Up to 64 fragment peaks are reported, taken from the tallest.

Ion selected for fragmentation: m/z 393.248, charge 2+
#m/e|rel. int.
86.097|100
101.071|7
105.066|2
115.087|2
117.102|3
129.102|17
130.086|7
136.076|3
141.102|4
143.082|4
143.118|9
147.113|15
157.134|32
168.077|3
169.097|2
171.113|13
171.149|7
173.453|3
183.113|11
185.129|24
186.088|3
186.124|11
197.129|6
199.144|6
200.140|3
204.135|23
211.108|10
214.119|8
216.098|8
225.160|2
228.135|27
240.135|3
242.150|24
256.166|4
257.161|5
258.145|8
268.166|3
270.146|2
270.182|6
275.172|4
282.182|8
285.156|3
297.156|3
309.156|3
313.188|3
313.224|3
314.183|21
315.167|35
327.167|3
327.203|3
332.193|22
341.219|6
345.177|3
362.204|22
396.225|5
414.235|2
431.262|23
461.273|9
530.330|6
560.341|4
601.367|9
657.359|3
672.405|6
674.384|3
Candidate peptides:
1. IAAVVQGK, 0.99
Elemental formula: C35H64N10O10
Theoretical neutral mass: 784.4807 Da
Intensity explained: 70%
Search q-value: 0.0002
From protein: Alanine--tRNA ligase (alaS, Q8RFJ8)
Position in protein: 231-238
Species: Fusobacterium nucleatum
Observed mass: 784.481 Da
Residues the ladder does not order: none
Identified fragments: 86.10 [imm(L/I)], 315.17 [y3-NH3], 157.13 [a2], 242.15 [int. AAV], 185.13 [b2], 431.26 [y4], 204.14 [y2], 332.19 [y3], 314.18 [y3-H2O], 129.10 [y1-H2O], 147.11 [y1], 171.11 [int. AV], 186.12 [y2-H2O], 143.12 [int. AV-CO], 601.37 [y6], 130.09 [y1-NH3], 171.15 [int. VV-CO], 101.07 [imm(Q)], 199.14 [int. VV], 672.41 [y7], 270.18 [int. AVV], 530.33 [y5], 341.22 [int. AAVV], 256.17 [b3], 143.08 [int. AA], 186.09 [int. QG], 285.16 [int. VQG], 414.24 [y4-NH3], 115.09 [int. AA-CO]
Probably mixed in: LNVVSQK/2 at m/z 394.24, with 228.14 [b2], 275.17 [y2], 327.20 [b3], 362.20 [y3], 461.27 [y4], 560.34 [y5], 674.38 [y6]

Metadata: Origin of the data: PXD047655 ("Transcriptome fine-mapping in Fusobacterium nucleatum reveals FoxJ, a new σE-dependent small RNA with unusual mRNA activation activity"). This sample is of Fusobacterium nucleatum subsp. nucleatum ATCC 23726 origin. Proteolysis: trypsin. MS2 spectra: HCD, acquired on Orbitrap Fusion.